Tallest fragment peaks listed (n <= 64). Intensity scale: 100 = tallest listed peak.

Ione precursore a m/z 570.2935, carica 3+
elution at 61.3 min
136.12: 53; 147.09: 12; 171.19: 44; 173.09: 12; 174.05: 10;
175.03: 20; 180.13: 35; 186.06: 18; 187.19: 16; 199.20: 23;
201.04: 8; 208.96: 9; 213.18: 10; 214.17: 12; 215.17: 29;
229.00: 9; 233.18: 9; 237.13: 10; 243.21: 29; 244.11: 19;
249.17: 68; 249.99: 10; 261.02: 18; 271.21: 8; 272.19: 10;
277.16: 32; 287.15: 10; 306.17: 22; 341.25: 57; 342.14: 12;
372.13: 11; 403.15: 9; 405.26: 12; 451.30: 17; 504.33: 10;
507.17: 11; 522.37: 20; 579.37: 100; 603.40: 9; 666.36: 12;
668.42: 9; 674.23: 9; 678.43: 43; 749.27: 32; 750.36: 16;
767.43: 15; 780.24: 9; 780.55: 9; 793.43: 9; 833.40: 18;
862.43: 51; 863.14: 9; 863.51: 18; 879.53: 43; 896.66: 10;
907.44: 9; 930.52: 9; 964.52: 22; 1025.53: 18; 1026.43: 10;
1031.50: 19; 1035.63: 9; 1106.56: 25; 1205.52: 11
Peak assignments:
| m/z | ion |
|---|---|
| 579.37 | y5 |
| 136.12 | Y immonium |
| 171.19 | a2 |
| 678.43 | y6 |
| 1106.56 | y12 |
| 199.20 | b2 |
| 964.52 | y10 |
| 522.37 | y4 |
| 175.03 | y1 |
| 1031.50 | b12 |
| 833.40 | y8-NH3 |
| 451.30 | y3 |
| 1205.52 | y13 |
| 504.33 | b5 or y4-H2O |
| 793.43 | y7 |
| 603.40 | b6 or y13(2+) |
| 907.44 | y9 |
| 1035.63 | y11 |
| 271.21 | y2-NH3 |
Plausible peptides:
1. TPPAHVAAGGGDVGAYLR (99%)
PTMs: none; Monoisotopic mass: 1707.8693 Da; Precursor error: -6.2 ppm; Share of listed intensity explained: 37%; Cleavages seen: 12 of 17; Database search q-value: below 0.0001; Protein's organism: Prymnesium parvum; Precursor neutral mass: 1707.859 Da; Residues whose order the peaks leave open: T1-P2, P3-H5, Y16-L17

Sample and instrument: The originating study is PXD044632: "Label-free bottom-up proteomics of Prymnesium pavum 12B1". Biological source: Prymnesium parvum. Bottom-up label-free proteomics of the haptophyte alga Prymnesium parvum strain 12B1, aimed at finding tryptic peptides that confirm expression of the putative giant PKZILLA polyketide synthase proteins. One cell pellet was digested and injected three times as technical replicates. Recorded for this sample: strain: 12B1; material: lyophilized cell pellet; extract: tryptic peptides (urea/SDS lysate). The proteins underwent trypsin digestion. Precursors were fragmented using HCD; instrument: Orbitrap Fusion. Fragments were measured at unit resolution, so match them within 0.5 m/z.